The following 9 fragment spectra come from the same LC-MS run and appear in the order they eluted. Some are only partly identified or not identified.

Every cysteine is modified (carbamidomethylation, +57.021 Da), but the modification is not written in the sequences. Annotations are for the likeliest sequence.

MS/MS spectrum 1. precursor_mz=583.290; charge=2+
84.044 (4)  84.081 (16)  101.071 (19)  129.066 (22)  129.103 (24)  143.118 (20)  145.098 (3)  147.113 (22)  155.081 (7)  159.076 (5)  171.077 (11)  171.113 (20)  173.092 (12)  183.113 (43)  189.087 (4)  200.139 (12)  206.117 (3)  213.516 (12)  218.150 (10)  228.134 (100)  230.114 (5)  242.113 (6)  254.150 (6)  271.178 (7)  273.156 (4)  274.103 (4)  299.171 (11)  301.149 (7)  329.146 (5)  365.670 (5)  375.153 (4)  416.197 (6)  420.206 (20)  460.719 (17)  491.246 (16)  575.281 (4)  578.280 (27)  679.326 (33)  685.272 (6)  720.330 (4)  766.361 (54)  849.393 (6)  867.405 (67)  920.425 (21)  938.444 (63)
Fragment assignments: nothing assigned
Candidate sequences: no confident match

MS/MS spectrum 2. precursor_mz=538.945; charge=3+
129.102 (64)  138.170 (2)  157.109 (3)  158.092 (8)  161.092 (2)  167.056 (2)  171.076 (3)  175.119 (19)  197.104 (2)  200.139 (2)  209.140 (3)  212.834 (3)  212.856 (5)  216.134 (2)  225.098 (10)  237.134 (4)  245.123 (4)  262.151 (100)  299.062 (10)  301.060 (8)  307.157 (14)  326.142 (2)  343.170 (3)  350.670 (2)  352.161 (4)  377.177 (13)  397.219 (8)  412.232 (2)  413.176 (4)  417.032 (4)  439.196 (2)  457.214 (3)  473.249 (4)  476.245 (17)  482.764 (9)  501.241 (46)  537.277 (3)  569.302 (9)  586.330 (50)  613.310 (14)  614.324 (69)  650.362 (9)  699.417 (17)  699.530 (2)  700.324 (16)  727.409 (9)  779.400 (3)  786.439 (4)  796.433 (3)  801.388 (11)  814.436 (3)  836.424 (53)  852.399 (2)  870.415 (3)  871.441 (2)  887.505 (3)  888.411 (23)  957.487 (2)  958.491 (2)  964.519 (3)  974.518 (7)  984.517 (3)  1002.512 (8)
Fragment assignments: y1-H2O at 157.109, y1-NH3 at 158.092, y1 at 175.119, b2-NH3 at 197.104, internal HV-CO at 209.140, internal SH at 225.098, internal HV at 237.134, y2-NH3 at 245.123, y2 at 262.151, y5²⁺ at 307.157, y6²⁺ at 350.670, internal HVD at 352.161, y3 at 377.177, internal STSH at 413.176, internal SHVD at 439.196, a5 at 473.249, y4 at 476.245, b5 at 501.241, a6 at 586.330, y5 at 613.310, b6 at 614.324, a7 at 699.417, y6 at 700.324, b7 at 727.409, b8-H2O at 796.433, y7 at 801.388, b8 at 814.436, y8-H2O at 870.415, y8 at 888.411, b10-H2O at 984.517, b10 at 1002.512
Candidate sequences:
  RGE[Methyl]SGLISTSHVDSR: 30%
  RGE[Methyl]SGIISTSHVDSR: 30%
  another sequence or form: 40%
Leucine and isoleucine cannot be told apart here.

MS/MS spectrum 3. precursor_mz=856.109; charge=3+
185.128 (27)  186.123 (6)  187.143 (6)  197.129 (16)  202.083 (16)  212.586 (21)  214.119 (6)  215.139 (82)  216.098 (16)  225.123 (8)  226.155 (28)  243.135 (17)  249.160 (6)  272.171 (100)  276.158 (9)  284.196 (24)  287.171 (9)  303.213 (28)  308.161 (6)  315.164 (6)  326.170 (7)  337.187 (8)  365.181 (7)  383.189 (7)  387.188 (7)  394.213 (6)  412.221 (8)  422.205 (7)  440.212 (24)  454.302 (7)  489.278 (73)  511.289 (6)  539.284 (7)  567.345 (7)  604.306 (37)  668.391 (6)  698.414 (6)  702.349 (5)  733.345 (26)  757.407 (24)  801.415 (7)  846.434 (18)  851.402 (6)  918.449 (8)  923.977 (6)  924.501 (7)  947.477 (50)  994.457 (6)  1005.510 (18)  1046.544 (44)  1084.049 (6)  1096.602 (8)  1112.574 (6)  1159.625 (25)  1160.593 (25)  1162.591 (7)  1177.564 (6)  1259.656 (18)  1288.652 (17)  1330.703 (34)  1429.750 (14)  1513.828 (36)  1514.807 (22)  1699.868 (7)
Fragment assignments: internal GGV at 214.119, a2 at 215.139, internal TGG at 216.098, b2-H2O at 225.123, internal PK at 226.155, b2 at 243.135, y2 at 303.213, internal GEK at 315.164, b3-H2O at 326.170, b4-H2O at 383.189, internal GEPK at 412.221, b5-H2O at 440.212, y4 at 489.278, b6-H2O at 539.284, internal PKEIV at 567.345, y5 at 604.306, b7-H2O at 702.349, y6 at 733.345, y13²⁺ at 757.407, b15-H2O²⁺ at 801.415, y7 at 846.434, y16²⁺ at 923.977, y8 at 947.477, y17²⁺ at 1005.510, y9 at 1046.544, y10 at 1159.625, y21²⁺ at 1162.591, y11 at 1288.652, y13 at 1513.828, y15 at 1699.868
Candidate sequences:
  ELTGGVYFGEPKEIVTLEN[Deamidated]GEKR: 99%
Cleavages seen: 14 of 22

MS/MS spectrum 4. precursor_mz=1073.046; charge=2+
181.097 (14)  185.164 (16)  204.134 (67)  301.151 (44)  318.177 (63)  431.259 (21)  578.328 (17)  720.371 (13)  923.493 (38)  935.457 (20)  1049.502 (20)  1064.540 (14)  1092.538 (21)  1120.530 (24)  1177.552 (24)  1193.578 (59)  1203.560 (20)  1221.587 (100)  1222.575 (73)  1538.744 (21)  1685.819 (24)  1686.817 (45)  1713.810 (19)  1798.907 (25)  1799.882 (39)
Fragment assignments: y2 at 204.134, y3-NH3 at 301.151, y3 at 318.177, y4 at 431.259, y5 at 578.328, internal PTFFIN at 720.371, y8 at 923.493, b9 at 935.457, b10 at 1049.502, a11 at 1092.538, b11 at 1120.530, b12-H2O at 1203.560, b12 at 1221.587, a16 at 1685.819, a16 isotope at 1686.817, b16 at 1713.810
Candidate sequences:
  TRASDTFGVNATPTFFINGK via the M+1 peak: 90%
Cleavages seen: 8 of 19

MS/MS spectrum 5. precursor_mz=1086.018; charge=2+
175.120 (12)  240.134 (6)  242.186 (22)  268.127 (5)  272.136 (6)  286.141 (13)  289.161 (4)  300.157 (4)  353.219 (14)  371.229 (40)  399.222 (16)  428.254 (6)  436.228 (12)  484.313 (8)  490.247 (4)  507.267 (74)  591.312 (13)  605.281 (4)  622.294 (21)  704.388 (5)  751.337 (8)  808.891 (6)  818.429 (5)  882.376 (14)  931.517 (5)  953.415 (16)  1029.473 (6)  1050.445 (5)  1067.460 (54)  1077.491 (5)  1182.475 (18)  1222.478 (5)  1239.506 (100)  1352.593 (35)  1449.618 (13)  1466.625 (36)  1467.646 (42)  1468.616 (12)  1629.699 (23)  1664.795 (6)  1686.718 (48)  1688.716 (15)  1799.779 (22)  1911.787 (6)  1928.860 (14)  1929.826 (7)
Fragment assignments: y1 at 175.120, b2 at 242.186, y2-NH3 at 272.136, internal LGD at 286.141, y2 at 289.161, internal ELG at 300.157, b3-H2O at 353.219, b3 at 371.229, y3 at 436.228, b4 at 484.313, y4-NH3 at 490.247, y4 at 507.267, y5 at 622.294, b6 at 704.388, y6 at 751.337, b7 at 818.429, y7 at 882.376, b8 at 931.517, y8 at 953.415, y9-NH3 at 1050.445, y9 at 1067.460, y10 at 1182.475, y11-NH3 at 1222.478, y11 at 1239.506, y12 at 1352.593, y13-NH3 at 1449.618, y13 at 1466.625, y14 at 1629.699, y15 at 1686.718, y16 at 1799.779, y17 at 1928.860
Candidate sequences:
  LKELGYNLGDNAMEDAFNR via the M+1 peak: 99%
Cleavages seen: 17 of 18

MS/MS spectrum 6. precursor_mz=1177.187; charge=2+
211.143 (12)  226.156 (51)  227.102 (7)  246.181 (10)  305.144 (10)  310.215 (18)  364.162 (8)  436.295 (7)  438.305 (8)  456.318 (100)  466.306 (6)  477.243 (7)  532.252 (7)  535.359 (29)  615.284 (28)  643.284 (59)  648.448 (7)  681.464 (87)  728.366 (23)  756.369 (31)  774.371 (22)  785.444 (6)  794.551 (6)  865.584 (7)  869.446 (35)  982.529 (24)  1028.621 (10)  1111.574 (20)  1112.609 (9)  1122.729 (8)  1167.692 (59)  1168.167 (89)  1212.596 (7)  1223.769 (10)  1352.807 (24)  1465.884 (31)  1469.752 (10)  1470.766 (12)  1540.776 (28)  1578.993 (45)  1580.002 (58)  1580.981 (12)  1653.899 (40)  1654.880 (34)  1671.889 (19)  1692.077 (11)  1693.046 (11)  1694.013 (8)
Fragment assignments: internal LP at 211.143, internal PK at 226.156, b2 at 227.102, y2 at 246.181, internal PEH at 364.162, y4-H2O at 438.305, y4 at 456.318, internal PEHI at 477.243, internal PAPEH at 532.252, internal PKPLV at 535.359, b6-H2O at 643.284, y6 at 681.464, b7-H2O at 756.369, b7 at 774.371, y7 at 794.551, y8 at 865.584, b8-H2O at 869.446, b9-H2O at 982.529, b10-H2O at 1111.574, y11 at 1122.729, precursor-NH3²⁺ at 1168.167, y12 at 1223.769, y13 at 1352.807, y14 at 1465.884, b14-H2O at 1469.752, b14-H2O isotope at 1470.766, b15-H2O at 1540.776, y15 at 1578.993, y15 isotope at 1580.002, b16-H2O at 1653.899, b16 at 1671.889, y16 at 1692.077
Candidate sequences:
  EPAPEHIIIETSGLALPKPLVK via the M+1 peak: 99%
Cleavages seen: 12 of 21

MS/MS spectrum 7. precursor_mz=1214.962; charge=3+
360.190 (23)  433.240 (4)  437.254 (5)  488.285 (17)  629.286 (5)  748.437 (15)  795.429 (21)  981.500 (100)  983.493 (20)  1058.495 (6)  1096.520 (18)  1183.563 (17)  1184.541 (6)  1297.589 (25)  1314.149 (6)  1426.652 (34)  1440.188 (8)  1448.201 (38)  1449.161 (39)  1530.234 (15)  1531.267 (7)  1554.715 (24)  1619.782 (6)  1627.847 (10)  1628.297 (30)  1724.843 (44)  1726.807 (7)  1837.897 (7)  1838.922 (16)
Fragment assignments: internal PVY at 360.190, y3 at 437.254, internal KPVY at 488.285, internal PVYPGD at 629.286, b6 at 748.437, y7 at 795.429, y9 at 981.500, y10 at 1096.520, y11 at 1183.563, y12 at 1297.589, y13 at 1426.652, y28²⁺ at 1448.201, y14 at 1554.715, y16 at 1724.843, y17 at 1837.897
Candidate sequences:
  FLKPVYPGDTLASTSEVIGLKENSN[Deamidated]GETGTVYVR: 90%
Cleavages seen: 11 of 33

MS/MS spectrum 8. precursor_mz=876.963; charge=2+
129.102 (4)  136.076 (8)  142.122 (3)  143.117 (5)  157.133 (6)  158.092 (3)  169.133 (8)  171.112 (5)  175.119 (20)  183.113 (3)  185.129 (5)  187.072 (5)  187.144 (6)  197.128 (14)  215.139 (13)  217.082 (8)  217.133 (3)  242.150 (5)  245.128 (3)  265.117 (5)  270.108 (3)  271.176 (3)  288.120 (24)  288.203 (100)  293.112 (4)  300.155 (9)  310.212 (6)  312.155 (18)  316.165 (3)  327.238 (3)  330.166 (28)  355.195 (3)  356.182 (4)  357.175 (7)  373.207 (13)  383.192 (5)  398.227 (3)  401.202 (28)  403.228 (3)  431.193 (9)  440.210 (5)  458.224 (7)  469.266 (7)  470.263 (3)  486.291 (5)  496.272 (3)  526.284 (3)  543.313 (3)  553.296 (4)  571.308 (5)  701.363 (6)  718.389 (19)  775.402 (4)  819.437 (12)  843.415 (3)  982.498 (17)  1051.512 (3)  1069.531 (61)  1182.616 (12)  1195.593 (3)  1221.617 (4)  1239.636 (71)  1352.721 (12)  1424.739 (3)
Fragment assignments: imm. Y at 136.076, internal IG-CO at 143.117, internal AI-CO at 157.133, y1-NH3 at 158.092, internal IG at 171.112, y1 at 175.119, internal AI at 185.129, internal DA at 187.072, a2 at 187.144, b2-H2O at 197.128, b2 at 215.139, internal TD at 217.082, internal PF-CO at 217.133, internal AIG at 242.150, internal PF at 245.128, internal YT at 265.117, internal TDA-H2O at 270.108, internal TDA at 288.120, internal DAI at 300.155, b3-H2O at 312.155, internal PFA at 316.165, b3 at 330.166, internal DAIG at 357.175, a4 at 373.207, b4-H2O at 383.192, b4 at 401.202, y3 at 403.228, b5-H2O at 496.272, a6 at 543.313, b6-H2O at 553.296, b6 at 571.308, y6-NH3 at 701.363, y6 at 718.389, y7 at 819.437, y8 at 982.498, y9-H2O at 1051.512, y9 at 1069.531, y10 at 1182.616, y11-H2O at 1221.617, y11 at 1239.636, y12 at 1352.721
Candidate sequences:
  LTDAIGISYTPFAD[Methyl]VR: 35%
  LTDAIGISYTPFADVR[Methyl]: 15%
  another sequence or form: 50%
The peaks do not settle the modification site.

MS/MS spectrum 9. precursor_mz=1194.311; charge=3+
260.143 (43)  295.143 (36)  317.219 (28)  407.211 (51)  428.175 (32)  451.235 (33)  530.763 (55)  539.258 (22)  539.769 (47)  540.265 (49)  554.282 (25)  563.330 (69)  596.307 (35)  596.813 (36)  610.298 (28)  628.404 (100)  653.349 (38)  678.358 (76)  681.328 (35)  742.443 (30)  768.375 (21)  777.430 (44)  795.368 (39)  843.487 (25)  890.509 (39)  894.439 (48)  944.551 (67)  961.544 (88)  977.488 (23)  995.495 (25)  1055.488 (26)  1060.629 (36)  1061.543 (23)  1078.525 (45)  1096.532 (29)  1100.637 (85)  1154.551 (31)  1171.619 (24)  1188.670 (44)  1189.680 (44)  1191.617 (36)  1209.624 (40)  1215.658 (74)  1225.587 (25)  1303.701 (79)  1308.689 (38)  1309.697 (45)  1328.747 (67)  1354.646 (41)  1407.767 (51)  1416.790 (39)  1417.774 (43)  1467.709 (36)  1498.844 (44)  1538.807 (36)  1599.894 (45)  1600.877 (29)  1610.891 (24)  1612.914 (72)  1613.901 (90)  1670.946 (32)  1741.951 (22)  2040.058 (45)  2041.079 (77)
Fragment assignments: b2 at 260.143, y3 at 317.219, b3 at 407.211, b4 at 554.282, y6 at 628.404, b5 at 653.349, y7 at 742.443, b6 at 768.375, y8 at 843.487, y9 at 944.551, b9 at 1055.488, y11 at 1100.637, b10 at 1154.551, y12 at 1215.658, b11 at 1225.587, b25-NH3²⁺ at 1309.697, y13 at 1328.747, b12 at 1354.646, b13 at 1467.709, y15 at 1498.844, y16 at 1599.894, y17 at 1670.946, y18 at 1741.951
Candidate sequences:
  MKFFVDTADVAEIKELAATGLLDGVTTNPTLVAK via the M+2 peak: 99%
Cleavages seen: 22 of 33

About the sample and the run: Sample origin: Hyphomicrobium sp. MC8b. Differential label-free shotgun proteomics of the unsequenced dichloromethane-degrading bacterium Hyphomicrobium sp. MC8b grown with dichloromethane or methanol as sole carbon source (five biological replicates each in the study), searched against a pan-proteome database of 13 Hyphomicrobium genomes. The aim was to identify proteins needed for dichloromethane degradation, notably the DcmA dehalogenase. The sample: strain: MC8b; material: cells; medium: mineral minimal medium; time: exponential phase; genome: PRJEB40967. The sample was digested using trypsin. Data acquired on Q Exactive HF.